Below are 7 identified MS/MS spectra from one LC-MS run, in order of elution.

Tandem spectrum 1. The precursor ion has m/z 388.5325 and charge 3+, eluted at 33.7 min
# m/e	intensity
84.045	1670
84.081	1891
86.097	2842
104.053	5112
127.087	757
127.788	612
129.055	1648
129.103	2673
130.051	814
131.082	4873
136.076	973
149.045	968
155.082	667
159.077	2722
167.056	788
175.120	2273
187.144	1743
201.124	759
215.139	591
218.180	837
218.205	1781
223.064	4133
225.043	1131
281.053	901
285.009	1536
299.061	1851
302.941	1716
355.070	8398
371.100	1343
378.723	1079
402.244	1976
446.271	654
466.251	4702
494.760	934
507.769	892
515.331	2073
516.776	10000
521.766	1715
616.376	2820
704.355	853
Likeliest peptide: MTAREEASLR
Reliability: very high
Calculated monoisotopic mass: 1162.5765 Da; Error: -0.7 ppm; Protein's organism: Homo sapiens; Observed mass: 1162.576 Da
Annotated peaks: [(84.045, "Imm-E-H2O"), (86.097, "Imm-L/I"), (104.053, "Imm-M"), (175.120, "y1"), (446.271, "y4"), (466.251, "y8++"), (507.769, "y9-H2O++"), (516.776, "y9++"), (704.355, "y6")]

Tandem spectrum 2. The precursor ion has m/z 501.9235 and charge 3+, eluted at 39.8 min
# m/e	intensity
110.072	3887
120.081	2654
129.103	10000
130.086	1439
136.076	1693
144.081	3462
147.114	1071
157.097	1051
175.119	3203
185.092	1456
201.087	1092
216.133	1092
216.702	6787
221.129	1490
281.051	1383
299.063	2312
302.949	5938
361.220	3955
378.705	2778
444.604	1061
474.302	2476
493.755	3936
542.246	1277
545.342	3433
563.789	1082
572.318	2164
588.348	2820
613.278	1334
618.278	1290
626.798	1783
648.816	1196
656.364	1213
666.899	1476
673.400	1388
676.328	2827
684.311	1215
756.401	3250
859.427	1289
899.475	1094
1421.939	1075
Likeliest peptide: EAC(cam)KAAAEQAISVR
Reliability: very high
Calculated monoisotopic mass: 1502.7511 Da; Error: -1.6 ppm; Protein's organism: Homo sapiens; Observed mass: 1502.749 Da
Annotated peaks: [(175.119, "y1"), (201.087, "b2"), (361.220, "y3"), (474.302, "y4"), (542.246, "b5-H2O"), (545.342, "y5"), (613.278, "b6-H2O"), (673.400, "y6"), (684.311, "b7-H2O")]

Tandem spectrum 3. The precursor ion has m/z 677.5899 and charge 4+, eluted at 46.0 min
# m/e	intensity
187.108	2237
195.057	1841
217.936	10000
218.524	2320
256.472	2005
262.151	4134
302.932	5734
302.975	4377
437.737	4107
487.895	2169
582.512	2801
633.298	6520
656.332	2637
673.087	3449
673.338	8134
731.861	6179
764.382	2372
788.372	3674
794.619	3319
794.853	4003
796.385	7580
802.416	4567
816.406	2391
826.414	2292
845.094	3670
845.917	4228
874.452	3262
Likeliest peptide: SSENKLETKVETQTEELKQNESR
Reliability: high
Calculated monoisotopic mass: 2706.3308 Da; Error: -0.1 ppm; Protein's organism: Homo sapiens; Observed mass: 2706.330 Da
Annotated peaks: [(262.151, "y2"), (437.737, "y7++"), (633.298, "y5"), (673.087, "precursor-H2O++++"), (673.338, "precursor-NH3++++"), (731.861, "y12++"), (788.372, "b7"), (796.385, "y13++"), (845.094, "b22+++"), (845.917, "y14++")]

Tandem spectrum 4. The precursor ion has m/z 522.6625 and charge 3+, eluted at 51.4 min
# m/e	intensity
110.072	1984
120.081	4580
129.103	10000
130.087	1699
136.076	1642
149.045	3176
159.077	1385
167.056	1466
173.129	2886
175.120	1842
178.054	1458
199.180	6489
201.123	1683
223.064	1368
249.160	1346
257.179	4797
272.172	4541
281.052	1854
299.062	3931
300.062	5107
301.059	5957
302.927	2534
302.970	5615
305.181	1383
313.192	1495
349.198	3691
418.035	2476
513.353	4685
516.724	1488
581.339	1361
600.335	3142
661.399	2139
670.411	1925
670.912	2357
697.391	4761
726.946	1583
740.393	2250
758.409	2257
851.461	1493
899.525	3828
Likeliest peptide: IIQALKGTIDPKLR
Reliability: high
Calculated monoisotopic mass: 1564.9665 Da; Error: -0.5 ppm; Protein's organism: Homo sapiens; Observed mass: 1564.966 Da
Annotated peaks: [(175.120, "y1"), (199.180, "a2"), (257.179, "y4++"), (513.353, "y4"), (661.399, "y12-H2O++"), (670.411, "y12++"), (670.912, "y12++ iso1"), (726.946, "y13++"), (899.525, "y8")]

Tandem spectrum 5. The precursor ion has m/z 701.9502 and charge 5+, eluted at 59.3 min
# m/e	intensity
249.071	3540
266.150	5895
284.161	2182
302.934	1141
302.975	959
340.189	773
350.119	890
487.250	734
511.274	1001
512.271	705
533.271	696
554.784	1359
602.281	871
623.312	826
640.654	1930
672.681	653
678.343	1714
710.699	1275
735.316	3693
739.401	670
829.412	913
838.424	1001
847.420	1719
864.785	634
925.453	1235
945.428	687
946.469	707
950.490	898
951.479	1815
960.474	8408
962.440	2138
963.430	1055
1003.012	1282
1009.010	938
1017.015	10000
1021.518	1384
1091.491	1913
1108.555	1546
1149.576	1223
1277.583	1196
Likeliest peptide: VKEEHLDVASPDKASSPELPVSVENIKQETDD
Reliability: high
Calculated monoisotopic mass: 3504.7108 Da; Error: +1.1 ppm; Protein's organism: Homo sapiens; Observed mass: 3504.715 Da
Annotated peaks: [(249.071, "y2"), (266.150, "PVS-H2O internal"), (284.161, "PVS internal"), (340.189, "b3-NH3"), (350.119, "y3"), (487.250, "KQET internal"), (511.274, "b9++"), (512.271, "PVSVE internal"), (554.784, "b10++"), (623.312, "b5"), (640.654, "b18+++"), (678.343, "b19+++"), (710.699, "b20+++"), (735.316, "y6"), (838.424, "b16-H2O++"), (847.420, "b16++"), (945.428, "y8-NH3"), (950.490, "b8"), (960.474, "b18++"), (962.440, "y8"), (1017.015, "b19++"), (1021.518, "b9"), (1091.491, "y9"), (1108.555, "b10"), (1149.576, "b22-H2O++"), (1277.583, "y11")]

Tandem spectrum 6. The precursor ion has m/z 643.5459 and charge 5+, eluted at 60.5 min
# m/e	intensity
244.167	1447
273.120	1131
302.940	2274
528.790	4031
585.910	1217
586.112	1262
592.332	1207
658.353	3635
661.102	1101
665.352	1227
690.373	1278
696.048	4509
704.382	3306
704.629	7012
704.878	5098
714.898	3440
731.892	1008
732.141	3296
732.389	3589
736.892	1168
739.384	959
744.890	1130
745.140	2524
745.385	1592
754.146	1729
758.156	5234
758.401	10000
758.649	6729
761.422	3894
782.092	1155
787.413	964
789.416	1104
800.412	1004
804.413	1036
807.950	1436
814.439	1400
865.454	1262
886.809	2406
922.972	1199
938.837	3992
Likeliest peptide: ALSQGVESVKKEIDDSVLGQTGPYRRPQR
Reliability: high
Calculated monoisotopic mass: 3212.6902 Da; Error: +0.9 ppm; Protein's organism: Homo sapiens; Observed mass: 3212.693 Da
Annotated peaks: [(244.167, "a3"), (658.353, "y11++"), (714.898, "y12++"), (800.412, "b15++"), (807.950, "y14++"), (865.454, "y15++"), (886.809, "b25+++"), (922.972, "y16++"), (938.837, "b26+++")]

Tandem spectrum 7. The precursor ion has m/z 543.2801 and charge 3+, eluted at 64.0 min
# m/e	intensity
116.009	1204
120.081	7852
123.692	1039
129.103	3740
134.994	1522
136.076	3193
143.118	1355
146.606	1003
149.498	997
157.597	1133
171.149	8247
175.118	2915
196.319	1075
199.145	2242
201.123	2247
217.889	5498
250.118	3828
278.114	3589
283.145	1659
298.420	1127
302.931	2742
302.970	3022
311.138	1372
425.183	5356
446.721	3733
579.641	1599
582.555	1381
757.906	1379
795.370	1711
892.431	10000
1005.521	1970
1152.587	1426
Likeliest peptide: VVNYFIPSHYFGGK
Reliability: high
Calculated monoisotopic mass: 1626.8195 Da; Error: -0.6 ppm; Protein's organism: Homo sapiens; Observed mass: 1626.818 Da
Annotated peaks: [(120.081, "Imm-F"), (129.103, "y1-H2O"), (136.076, "Imm-Y"), (171.149, "a2"), (199.145, "b2"), (250.118, "NY-CO internal"), (278.114, "NY internal"), (283.145, "YF-CO internal"), (311.138, "YF internal"), (425.183, "NYF internal"), (446.721, "y8++"), (892.431, "y8"), (1005.521, "y9"), (1152.587, "y10")]

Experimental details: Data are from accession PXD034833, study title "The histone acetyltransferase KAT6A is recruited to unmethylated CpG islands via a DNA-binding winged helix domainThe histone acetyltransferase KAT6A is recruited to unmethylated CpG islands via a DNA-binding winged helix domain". Material from Homo sapiens was analysed. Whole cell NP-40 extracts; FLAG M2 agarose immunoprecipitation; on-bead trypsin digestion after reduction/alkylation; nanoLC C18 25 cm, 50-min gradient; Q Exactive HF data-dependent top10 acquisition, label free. Recorded for this sample: strain: HEK293; material: cells; extract: FLAG immunoprecipitation. Protein cleavage by trypsin. Instrument = Q Exactive HF; fragmentation = HCD.